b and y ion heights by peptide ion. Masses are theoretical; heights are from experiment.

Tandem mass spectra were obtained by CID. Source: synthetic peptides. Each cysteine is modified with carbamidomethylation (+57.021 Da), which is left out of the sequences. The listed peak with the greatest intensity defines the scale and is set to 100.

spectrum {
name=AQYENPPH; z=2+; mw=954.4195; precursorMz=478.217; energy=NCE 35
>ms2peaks
• 156.077 <3> (y1+)
• 200.103 <36> (b2+)
• 253.130 <2> (y2+)
• 350.182 <41> (y3+)
• 363.166 <10> (b3+)
• 378.669 <4> (y6++)
• 442.698 <11> (y7++)
• 464.225 <14> (y4+)
• 492.209 <4> (b4+)
• 593.268 <19> (y5+)
• 606.252 <22> (b5+)
• 756.331 <100> (y6+)
}

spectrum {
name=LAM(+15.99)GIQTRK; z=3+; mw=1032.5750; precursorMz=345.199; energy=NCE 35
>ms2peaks
• 185.128 <11> (b2+)
• 266.664 <2> (y4++)
• 332.164 <2> (b3+)
• 351.716 <12> (y6++)
• 404.262 <3> (y3+)
• 425.234 <99> (y7++)
• 460.753 <100> (y8++)
• 502.269 <1> (b5+)
• 532.320 <3> (y4+)
}

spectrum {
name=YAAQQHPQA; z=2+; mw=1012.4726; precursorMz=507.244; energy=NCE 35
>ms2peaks
• 218.114 <1> (y2+)
• 226.616 <5> (y4++)
• 235.108 <47> (b2+)
• 306.145 <13> (b3+)
• 315.166 <24> (y3+)
• 354.675 <2> (y6++)
• 390.193 <30> (y7++)
• 398.690 <1> (b7++)
• 425.712 <7> (y8++)
• 434.203 <16> (b4+)
• 452.225 <15> (y4+)
• 462.720 <30> (b8++)
• 562.262 <12> (b5+)
• 580.284 <28> (y5+)
• 699.321 <23> (b6+)
• 708.342 <22> (y6+)
• 779.379 <100> (y7+)
• 850.417 <11> (y8+)
}